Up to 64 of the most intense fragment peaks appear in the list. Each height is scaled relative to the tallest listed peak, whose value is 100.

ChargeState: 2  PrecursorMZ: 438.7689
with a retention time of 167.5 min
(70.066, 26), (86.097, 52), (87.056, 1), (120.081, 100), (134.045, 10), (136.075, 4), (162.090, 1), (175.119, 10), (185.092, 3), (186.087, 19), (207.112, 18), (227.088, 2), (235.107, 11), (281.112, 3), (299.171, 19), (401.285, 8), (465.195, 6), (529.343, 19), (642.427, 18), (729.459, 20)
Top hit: FSLQLLR
Conf.: 99%
Other contenders: none in contention
Modified residues: none | Formula: C41H69N11O10 | Theoretical neutral mass: 875.5229 Da | Error: +0.4 ppm | Backbone bonds with an ion: 5 of 6 | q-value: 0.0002 | Source protein: Energy transducer TonB (PP_0696, Q88Q02) | Protein positions: 137-143 | Species: Pseudomonas putida | Neutral mass: 875.523 Da | Order taken from the database: none
Peak labels: 120.081: imm(F), 86.097: imm(L/I), 729.459: y6+, 529.343: y4+, 207.112: a2+, 642.427: y5+, 235.107: b2+, 175.119: y1+, 401.285: y3+

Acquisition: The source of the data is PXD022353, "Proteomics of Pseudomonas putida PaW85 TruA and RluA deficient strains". The sample analysed here came from Pseudomonas putida KT2440. Experimental condition: strain: PaW85 (KT2440 isogenic); material: whole cells; genotype: rluA deletion; medium: M9 glucose + casamino acids; time: mid-log phase. Cleavage enzyme: trypsin. Spectrometer: LTQ Orbitrap XL.